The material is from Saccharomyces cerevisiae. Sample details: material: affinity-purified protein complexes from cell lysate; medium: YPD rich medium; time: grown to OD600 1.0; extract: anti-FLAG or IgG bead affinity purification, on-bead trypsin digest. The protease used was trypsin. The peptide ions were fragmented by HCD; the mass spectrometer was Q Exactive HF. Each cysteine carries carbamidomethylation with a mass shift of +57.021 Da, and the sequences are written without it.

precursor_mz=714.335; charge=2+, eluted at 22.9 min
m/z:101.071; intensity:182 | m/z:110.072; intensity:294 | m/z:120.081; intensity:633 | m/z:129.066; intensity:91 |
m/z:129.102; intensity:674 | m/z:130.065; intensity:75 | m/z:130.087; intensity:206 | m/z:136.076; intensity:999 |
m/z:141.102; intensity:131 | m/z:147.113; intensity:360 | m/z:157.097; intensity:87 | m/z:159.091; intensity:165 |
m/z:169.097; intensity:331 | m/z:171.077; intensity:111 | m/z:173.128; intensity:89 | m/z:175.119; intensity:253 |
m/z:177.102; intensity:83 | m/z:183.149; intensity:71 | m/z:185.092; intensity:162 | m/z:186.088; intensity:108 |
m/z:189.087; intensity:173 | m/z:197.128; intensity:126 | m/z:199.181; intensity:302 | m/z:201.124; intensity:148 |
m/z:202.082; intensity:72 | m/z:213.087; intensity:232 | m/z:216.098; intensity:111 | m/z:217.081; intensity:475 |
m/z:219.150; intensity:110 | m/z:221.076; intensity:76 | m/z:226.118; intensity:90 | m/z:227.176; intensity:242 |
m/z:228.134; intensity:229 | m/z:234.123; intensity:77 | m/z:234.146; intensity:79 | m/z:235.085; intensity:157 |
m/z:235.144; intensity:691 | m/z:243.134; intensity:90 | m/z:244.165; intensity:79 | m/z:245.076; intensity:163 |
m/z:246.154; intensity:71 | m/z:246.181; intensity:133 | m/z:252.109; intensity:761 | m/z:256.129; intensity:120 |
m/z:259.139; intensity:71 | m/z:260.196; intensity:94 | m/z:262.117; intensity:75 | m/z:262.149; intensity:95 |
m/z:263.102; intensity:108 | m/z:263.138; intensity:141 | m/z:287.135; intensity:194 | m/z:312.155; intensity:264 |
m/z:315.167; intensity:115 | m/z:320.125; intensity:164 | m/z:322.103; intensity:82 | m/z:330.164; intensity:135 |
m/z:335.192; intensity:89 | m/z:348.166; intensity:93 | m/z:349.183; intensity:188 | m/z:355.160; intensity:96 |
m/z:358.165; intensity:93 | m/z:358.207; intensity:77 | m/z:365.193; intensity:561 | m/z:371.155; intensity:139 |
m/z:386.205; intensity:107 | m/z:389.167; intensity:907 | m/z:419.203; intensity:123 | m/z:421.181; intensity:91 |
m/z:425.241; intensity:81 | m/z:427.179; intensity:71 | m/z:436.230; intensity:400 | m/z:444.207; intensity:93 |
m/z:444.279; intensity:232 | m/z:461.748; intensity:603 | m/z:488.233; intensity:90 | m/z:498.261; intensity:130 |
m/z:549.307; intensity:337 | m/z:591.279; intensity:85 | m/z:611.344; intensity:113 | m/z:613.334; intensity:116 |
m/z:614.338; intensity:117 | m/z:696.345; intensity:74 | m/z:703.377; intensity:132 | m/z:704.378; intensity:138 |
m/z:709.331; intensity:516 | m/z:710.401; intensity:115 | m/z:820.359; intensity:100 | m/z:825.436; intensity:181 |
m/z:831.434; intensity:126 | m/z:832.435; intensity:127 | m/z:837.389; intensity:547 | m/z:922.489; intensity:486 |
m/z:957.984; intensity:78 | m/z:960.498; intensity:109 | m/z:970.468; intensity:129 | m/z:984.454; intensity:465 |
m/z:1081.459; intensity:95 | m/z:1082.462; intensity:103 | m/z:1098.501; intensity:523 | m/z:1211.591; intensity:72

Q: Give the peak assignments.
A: 175.119 y1, 262.149 y2, 349.183 y3, 549.307 y5, 709.331 y6, 837.389 y7, 419.203 y7^2+, 984.454 y8, 1098.501 y9, 1211.591 y10, 217.081 b2, 330.164 b3, 444.207 b4, 591.279 b5, 820.359 y7-NH3, 1081.459 y9-NH3, 312.155 b3-H2O, 427.179 b4-NH3, 189.087 a2, 101.071 imm(Q), 120.081 imm(F), 1082.462 y9-NH3 isotope

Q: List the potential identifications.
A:
- TDINFQCSLSSR [99%]

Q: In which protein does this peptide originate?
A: Elongation factor 3A (YEF3, P16521), residues 685 to 696.

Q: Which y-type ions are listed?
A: y1, y2, y3, y5, y6, y7, y8, y9 and y10.

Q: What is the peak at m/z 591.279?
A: The peak at m/z 591.279 is the ion b5, which here means the first 5 residues (TDINF), charge 1+.